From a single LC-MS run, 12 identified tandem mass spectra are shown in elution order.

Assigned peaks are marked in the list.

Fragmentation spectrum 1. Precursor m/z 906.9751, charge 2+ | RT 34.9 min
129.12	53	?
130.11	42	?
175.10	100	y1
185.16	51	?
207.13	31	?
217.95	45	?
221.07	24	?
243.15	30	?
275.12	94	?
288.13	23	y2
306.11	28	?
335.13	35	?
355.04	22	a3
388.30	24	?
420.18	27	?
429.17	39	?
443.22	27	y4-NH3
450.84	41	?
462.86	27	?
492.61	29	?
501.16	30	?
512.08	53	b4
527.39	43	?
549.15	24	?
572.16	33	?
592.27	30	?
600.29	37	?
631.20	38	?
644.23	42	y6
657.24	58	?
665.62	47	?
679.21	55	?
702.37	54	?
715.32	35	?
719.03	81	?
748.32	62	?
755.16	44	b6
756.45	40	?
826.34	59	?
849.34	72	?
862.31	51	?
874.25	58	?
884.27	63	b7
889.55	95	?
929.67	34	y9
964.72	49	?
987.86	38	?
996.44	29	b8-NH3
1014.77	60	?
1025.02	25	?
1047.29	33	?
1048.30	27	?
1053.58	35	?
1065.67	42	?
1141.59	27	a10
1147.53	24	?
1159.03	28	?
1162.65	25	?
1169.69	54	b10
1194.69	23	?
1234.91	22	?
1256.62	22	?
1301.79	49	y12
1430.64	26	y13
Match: IRLENEEEGVPSTAIR
Chance of being right: 90%
Molecular formula: C76H129N23O28; Monoisotopic mass: 1811.9377 Da; Precursor error: -1.2 ppm; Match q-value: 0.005

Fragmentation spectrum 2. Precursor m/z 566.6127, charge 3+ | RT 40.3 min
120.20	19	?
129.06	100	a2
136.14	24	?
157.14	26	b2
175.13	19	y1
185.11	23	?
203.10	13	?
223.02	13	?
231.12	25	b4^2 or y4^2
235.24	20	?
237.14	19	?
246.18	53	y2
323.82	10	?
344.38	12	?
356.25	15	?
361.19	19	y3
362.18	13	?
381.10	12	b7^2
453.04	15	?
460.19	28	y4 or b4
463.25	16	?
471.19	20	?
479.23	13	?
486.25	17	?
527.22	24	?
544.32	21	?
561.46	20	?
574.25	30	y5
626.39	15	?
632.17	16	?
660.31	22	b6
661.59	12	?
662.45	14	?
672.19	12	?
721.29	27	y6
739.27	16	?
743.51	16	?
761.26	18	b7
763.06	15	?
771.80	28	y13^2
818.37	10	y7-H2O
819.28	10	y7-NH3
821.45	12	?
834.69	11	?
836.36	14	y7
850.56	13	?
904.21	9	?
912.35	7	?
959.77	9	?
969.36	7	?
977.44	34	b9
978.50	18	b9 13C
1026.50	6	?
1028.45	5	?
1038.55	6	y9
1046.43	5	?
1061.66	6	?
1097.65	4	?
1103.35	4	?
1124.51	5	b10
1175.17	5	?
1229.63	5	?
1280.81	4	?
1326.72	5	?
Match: GVFREATTDFNVDAR
Chance of being right: 99%
Molecular formula: C73H112N22O25; Monoisotopic mass: 1696.8169 Da; Precursor error: -0.4 ppm; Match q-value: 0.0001

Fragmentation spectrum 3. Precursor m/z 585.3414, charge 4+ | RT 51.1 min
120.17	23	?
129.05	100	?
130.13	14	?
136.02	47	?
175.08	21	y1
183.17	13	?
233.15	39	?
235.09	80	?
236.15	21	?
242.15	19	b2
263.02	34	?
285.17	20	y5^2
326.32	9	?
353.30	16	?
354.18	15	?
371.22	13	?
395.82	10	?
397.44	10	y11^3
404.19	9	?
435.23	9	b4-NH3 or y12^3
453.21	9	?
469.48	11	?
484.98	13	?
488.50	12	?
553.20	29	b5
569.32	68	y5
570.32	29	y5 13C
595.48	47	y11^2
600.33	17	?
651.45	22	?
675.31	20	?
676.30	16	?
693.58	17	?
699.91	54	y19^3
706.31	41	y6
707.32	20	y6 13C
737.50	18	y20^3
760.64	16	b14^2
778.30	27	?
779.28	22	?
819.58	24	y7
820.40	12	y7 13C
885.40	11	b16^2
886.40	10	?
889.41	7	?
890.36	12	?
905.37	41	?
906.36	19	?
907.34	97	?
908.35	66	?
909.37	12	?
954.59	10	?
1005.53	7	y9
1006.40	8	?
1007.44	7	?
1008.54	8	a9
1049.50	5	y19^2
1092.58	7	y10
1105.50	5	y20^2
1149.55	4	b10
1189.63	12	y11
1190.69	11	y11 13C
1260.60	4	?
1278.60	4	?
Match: KLPLTQHMSIPSSVIHPVVVR
Chance of being right: 99%
Molecular formula: C106H180N30O27S; Monoisotopic mass: 2337.3355 Da; Precursor error: +0.4 ppm; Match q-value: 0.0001

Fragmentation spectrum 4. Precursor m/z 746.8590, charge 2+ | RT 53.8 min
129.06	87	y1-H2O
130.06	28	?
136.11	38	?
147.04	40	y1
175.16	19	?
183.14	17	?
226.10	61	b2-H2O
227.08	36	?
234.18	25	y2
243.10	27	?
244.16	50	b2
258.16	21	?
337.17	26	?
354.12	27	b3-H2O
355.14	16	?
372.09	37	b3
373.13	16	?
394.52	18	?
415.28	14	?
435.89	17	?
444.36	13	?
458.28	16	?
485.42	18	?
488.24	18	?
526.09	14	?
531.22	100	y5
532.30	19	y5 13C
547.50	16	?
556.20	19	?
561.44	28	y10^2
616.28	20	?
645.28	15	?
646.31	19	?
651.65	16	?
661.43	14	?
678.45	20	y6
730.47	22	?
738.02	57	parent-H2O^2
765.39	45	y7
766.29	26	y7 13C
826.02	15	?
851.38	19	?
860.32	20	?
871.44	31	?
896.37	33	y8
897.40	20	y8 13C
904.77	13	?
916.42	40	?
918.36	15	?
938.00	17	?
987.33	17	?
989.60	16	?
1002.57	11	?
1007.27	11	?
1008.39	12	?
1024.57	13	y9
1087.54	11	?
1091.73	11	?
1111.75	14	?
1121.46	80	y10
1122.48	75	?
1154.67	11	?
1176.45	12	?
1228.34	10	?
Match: QDQPQMSFPSLSK
Chance of being right: 98%
Molecular formula: C64H101N17O22S; Monoisotopic mass: 1491.7028 Da; Precursor error: +0.4 ppm; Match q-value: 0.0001

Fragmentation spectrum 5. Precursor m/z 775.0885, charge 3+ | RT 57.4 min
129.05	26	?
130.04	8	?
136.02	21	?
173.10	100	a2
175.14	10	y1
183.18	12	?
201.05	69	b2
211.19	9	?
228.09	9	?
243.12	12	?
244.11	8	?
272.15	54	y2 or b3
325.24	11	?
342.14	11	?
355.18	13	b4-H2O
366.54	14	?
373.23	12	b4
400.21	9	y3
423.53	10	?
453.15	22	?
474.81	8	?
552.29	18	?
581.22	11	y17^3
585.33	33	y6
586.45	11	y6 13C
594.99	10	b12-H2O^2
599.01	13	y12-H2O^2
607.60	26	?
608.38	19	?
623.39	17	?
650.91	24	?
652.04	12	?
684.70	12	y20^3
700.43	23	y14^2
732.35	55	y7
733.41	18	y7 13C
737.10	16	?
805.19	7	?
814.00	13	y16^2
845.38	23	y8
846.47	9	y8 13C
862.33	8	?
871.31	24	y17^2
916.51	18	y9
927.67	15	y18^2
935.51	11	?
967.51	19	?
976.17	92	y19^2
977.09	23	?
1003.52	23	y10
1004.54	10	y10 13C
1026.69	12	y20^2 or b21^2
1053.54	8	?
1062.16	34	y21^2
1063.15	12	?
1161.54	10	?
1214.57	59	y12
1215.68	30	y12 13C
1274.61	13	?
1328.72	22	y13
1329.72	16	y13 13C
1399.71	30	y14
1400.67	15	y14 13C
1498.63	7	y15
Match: TVATPLNQVANPNSAIFGGAKPR
Chance of being right: 99%
Molecular formula: C102H167N31O31; Monoisotopic mass: 2322.2444 Da; Precursor error: -0.3 ppm; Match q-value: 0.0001

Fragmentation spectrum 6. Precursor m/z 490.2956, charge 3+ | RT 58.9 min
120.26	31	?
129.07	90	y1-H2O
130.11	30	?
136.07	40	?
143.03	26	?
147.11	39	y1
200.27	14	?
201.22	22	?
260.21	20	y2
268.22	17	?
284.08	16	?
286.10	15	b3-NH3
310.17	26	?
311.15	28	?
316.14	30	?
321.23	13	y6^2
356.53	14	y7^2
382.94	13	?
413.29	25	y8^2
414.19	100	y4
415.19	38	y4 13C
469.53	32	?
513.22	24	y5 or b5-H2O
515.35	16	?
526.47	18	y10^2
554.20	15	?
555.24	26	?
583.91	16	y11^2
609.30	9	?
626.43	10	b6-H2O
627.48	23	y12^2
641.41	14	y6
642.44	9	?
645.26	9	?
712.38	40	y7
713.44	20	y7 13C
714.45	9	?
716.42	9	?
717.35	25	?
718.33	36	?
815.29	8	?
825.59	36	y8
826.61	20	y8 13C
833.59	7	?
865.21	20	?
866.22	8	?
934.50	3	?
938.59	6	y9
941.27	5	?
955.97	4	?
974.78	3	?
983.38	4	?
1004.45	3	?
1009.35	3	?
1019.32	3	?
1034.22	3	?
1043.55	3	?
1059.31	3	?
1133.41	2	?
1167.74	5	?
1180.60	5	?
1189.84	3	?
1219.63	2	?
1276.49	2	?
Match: NTSDLILAKVPGLK
Chance of being right: 99%
Molecular formula: C66H117N17O20; Monoisotopic mass: 1467.8661 Da; Precursor error: -0.8 ppm; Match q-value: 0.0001

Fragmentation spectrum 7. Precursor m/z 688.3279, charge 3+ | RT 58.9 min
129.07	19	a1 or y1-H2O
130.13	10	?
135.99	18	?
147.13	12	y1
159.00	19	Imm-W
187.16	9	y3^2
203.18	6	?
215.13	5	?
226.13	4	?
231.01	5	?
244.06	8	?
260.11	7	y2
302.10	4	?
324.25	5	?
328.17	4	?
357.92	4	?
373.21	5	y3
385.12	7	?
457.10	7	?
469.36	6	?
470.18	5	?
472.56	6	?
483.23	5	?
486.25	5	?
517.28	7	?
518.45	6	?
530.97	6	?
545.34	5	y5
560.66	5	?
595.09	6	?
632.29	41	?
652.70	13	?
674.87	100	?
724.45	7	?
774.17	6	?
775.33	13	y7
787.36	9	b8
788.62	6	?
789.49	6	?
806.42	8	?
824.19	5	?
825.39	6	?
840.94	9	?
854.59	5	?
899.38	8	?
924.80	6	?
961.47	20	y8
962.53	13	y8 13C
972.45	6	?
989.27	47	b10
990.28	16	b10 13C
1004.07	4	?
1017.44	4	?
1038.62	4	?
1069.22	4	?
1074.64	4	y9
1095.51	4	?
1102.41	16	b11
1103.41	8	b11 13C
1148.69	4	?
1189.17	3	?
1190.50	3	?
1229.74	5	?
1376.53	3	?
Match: RGAGQSDDSDIWDDTALIK
Chance of being right: 99%
Molecular formula: C86H135N25O34; Monoisotopic mass: 2061.9603 Da; Precursor error: +0.7 ppm; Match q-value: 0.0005

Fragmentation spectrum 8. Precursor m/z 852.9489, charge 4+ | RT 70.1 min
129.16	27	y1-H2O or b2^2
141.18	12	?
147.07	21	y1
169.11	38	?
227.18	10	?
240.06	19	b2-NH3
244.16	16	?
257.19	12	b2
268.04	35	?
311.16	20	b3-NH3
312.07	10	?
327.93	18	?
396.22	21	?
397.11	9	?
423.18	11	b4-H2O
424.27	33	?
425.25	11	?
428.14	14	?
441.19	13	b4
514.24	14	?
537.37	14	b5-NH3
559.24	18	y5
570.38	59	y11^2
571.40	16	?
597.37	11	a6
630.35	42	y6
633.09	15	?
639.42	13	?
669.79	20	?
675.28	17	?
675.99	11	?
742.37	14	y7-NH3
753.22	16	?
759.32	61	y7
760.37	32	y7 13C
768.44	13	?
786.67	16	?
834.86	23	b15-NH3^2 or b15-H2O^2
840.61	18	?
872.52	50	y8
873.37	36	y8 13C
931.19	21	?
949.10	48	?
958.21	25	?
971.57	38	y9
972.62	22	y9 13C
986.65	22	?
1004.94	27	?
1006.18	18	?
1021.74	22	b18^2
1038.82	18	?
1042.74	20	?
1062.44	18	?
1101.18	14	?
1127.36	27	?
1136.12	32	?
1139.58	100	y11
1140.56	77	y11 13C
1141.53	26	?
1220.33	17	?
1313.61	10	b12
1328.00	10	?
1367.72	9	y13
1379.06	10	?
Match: QQAIIADKQMSVKEDLDQVEPAVIEAQNAVK
Chance of being right: 90%
Molecular formula: C146H246N40O51S; Monoisotopic mass: 3407.7606 Da; Precursor error: +1.7 ppm; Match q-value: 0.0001

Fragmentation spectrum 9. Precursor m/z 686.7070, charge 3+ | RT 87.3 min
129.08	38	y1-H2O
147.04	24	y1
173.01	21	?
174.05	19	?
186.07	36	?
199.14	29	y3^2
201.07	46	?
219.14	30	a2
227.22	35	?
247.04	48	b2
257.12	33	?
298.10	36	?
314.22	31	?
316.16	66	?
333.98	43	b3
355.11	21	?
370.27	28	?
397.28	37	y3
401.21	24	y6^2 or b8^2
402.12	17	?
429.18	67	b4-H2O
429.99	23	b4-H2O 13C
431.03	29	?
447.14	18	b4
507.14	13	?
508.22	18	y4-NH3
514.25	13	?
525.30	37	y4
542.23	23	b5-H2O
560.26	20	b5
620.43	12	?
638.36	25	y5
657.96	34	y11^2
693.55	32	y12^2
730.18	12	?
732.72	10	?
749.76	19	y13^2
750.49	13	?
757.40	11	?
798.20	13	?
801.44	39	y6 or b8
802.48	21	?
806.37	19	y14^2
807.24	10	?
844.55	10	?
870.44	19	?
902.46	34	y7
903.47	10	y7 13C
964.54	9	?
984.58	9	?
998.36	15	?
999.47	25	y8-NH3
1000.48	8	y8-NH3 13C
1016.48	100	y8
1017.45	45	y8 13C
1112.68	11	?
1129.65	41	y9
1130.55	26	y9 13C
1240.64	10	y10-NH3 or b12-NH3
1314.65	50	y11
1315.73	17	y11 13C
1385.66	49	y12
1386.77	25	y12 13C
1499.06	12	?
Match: MDSLLIAGQINTYIQHIK
Chance of being right: 99%
Molecular formula: C92H152N24O27S; Monoisotopic mass: 2057.0979 Da; Precursor error: +0.6 ppm; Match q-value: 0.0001

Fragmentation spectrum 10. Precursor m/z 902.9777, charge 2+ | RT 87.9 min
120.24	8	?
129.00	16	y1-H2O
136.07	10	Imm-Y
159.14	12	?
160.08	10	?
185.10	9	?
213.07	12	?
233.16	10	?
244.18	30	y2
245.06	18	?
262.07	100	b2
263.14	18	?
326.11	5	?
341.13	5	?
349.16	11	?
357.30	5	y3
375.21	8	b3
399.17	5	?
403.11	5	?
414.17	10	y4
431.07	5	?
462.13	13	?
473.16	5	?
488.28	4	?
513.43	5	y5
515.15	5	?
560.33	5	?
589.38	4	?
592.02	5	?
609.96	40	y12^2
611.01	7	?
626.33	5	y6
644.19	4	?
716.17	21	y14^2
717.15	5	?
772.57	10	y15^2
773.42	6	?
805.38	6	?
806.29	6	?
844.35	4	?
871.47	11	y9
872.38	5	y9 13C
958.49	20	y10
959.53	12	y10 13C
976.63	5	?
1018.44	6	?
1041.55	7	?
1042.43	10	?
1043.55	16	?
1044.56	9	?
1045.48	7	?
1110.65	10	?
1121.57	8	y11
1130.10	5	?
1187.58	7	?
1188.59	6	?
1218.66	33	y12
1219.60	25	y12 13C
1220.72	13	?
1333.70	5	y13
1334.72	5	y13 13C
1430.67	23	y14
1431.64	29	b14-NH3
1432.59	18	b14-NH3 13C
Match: FNIPDPYSGSTLVGLPK
Chance of being right: 99%
Molecular formula: C84H129N19O25; Monoisotopic mass: 1803.9407 Da; Precursor error: +0.1 ppm; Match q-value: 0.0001

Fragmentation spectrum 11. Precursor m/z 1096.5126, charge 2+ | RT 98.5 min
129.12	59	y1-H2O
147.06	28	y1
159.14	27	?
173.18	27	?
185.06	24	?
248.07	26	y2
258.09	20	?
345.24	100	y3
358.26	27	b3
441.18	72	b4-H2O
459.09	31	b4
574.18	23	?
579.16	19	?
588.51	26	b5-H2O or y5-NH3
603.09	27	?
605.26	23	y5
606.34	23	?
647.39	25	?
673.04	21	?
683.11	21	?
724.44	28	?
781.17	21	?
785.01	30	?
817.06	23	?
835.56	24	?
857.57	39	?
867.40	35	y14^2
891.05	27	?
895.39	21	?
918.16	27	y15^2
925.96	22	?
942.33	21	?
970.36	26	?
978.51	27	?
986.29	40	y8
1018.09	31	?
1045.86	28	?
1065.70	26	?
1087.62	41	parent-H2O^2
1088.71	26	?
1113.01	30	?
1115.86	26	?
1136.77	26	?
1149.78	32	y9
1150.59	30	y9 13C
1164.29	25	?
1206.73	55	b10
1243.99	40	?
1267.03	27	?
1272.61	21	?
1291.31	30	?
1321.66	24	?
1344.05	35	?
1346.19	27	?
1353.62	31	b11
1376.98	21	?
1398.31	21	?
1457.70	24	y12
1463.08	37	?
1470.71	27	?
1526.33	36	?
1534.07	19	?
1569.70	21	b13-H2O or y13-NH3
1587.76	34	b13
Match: (pyro)-QFVTFEGNHYFFSPYPTK
Chance of being right: 99%
Molecular formula: C108H138N22O28; Monoisotopic mass: 2191.0051 Da; Precursor error: +2.5 ppm; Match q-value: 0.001

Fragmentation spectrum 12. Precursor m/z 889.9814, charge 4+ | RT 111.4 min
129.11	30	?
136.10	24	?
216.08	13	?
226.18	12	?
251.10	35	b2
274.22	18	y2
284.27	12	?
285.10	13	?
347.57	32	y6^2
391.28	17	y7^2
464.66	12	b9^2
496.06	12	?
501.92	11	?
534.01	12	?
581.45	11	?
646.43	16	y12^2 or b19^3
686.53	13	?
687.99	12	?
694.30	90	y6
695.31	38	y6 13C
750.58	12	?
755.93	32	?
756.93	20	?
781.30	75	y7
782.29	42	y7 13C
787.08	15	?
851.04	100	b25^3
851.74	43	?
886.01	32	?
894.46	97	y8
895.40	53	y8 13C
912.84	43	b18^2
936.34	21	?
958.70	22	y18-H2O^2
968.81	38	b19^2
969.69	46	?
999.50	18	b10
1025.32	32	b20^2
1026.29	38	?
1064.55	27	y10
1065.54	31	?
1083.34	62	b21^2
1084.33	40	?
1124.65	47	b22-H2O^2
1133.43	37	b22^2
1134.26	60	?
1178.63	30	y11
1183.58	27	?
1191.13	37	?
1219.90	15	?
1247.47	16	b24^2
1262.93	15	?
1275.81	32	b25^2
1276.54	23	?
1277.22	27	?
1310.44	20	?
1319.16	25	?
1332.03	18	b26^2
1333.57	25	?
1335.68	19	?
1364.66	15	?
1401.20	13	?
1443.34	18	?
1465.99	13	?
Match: (ac)-AHPQQGGLPAVQAGLREALLDTLNGILSPGHEVR
Chance of being right: 90%
Molecular formula: C155H254N48O48; Monoisotopic mass: 3555.8910 Da; Precursor error: +1.5 ppm; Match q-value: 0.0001

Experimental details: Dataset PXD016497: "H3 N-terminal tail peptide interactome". This one is from Xenopus laevis. The study asks why the histone variant H3.3, and in particular its serine 31, is required for Xenopus gastrulation. Biotinylated H3.3 N-terminal tail peptides (wild type, S31A, phospho-mimic S31D) were used as baits in pull-downs from interphase or mitotic Xenopus egg extracts to identify proteins attracted or repelled by the S31 change. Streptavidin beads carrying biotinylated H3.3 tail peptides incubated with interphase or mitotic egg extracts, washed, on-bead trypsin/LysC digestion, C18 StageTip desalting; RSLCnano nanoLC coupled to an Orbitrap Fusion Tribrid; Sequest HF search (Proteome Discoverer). Recorded for this sample: material: egg extract; extract: biotinylated H3.3 N-terminal tail peptide pull-down, streptavidin beads. The sample was digested using trypsin. Fragmentation used: HCD. Fragment masses are of low resolution, good to about 0.5 m/z.